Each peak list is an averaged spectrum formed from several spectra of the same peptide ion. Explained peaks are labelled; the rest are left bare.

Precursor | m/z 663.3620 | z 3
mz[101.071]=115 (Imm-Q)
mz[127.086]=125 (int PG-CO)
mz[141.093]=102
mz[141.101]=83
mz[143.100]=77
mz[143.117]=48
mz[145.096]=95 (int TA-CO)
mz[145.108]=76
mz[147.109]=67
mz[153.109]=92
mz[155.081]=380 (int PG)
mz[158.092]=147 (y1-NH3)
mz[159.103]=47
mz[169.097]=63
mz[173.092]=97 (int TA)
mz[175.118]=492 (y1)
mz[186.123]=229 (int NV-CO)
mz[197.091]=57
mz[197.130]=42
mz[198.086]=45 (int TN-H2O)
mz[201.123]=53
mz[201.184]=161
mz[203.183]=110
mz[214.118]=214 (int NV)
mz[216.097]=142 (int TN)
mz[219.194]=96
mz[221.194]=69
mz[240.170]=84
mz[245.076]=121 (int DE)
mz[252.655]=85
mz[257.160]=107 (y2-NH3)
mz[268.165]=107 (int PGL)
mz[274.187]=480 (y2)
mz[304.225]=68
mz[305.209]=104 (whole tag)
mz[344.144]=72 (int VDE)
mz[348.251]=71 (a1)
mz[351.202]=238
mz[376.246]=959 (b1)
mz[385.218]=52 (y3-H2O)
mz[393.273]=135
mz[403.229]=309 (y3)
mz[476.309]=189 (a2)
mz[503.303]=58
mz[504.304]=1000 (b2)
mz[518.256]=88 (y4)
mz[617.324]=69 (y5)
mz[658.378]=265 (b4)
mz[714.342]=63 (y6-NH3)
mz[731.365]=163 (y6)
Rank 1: (+304.21)-AQPGLTATNVNVDEVR
ID confidence: 99%
Modifications: an iTRAQ 8-plex tag on the N-terminus
Monoisotopic mass: 1987.0641 Da
Bond coverage: 9 of 15

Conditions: Species sampled: Arabidopsis thaliana. Fragmented by HCD.